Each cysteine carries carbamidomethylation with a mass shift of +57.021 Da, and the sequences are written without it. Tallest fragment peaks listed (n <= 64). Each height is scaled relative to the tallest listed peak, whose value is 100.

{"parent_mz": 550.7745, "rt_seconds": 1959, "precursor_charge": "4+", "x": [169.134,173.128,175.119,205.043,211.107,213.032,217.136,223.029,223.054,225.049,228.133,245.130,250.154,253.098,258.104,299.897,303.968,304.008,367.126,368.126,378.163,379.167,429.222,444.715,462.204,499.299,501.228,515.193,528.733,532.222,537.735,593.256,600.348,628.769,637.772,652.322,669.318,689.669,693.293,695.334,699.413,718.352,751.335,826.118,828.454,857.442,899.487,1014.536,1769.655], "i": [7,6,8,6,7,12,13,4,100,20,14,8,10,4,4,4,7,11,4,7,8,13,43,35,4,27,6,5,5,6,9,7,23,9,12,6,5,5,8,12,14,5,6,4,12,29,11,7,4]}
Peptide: VQEANAHLADHDAEVTPVQR (fairly high)
Mods: none; Theoretical neutral mass: 2199.0669 Da; Precursor error: +0.9 ppm; Intensity explained: 25%; Backbone bonds with an ion: 9 of 19; Protein match: Lethal(2) giant larvae protein homolog 1 isoform X1 (llgl1, A0A8M2BBF6); Protein positions: 680-699; Order taken from the database: V1-Q2, E3-L8, A9-H11, P17-Q19
Annotated peaks:
y1: 175.119
y4: 499.299
y4 2+: 250.154
y5: 600.348
y6: 699.413
y7: 828.454
y8: 899.487
y9: 1014.536
y12 2+: 669.318
b2: 228.133
b14 2+: 751.335
b14 3+: 501.228
b2-NH3: 211.107

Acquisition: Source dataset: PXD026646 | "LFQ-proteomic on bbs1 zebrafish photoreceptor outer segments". The sample was prepared from Danio rerio. Study of the role of Bbs1/BBSome in zebrafish photoreceptor outer segment protein composition. Outer segments were mechanically isolated and sucrose-gradient enriched from adult (5 month) zygotic bbs1 mutants and wild-type sibling controls (4 pooled samples each) and analysed by label-free quantitative proteomics. Outer segments isolated from dissected retinae, sucrose gradient enrichment, iST kit digestion (trypsin), iRT spike-in; nanoLC C18 (M-Class) on Q Exactive HF-X, DDA top20 HCD, label-free quantification. Sample details: material: photoreceptor outer segments (retina); genotype: bbs1 knockout; time: adult, 5 months; extract: sucrose gradient enriched outer segments. Proteins were subjected to digestion with trypsin. Fragmentation type: HCD.